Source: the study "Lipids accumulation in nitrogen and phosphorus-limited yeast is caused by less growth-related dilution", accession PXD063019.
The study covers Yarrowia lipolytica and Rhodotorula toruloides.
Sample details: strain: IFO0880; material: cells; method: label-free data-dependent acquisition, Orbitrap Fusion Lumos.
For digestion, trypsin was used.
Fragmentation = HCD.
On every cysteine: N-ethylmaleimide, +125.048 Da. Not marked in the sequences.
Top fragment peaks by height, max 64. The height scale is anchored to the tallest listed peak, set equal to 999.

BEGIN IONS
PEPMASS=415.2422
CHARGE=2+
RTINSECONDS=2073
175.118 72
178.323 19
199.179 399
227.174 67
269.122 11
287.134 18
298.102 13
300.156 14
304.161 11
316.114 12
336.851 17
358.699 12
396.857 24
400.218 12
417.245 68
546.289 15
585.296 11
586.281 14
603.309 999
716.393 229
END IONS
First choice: IIGEIER, 0.95
Mods: none
Explained intensity: 95%
Bonds covered: 6 of 6
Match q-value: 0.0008
Observed mass: 828.470 Da
Residues the ladder does not order: none
Peaks accounted for: y1 (175.12) | a2 (199.18) | b2 (227.17) | y2-17 (287.13) | int(IGE) (300.16) | y2 (304.16) | y6^2 (358.70) | y3-17 (400.22) | y3 (417.25) | y4 (546.29) | y5-18 (585.30) | y5-17 (586.28) | y5 (603.31) | y6 (716.39)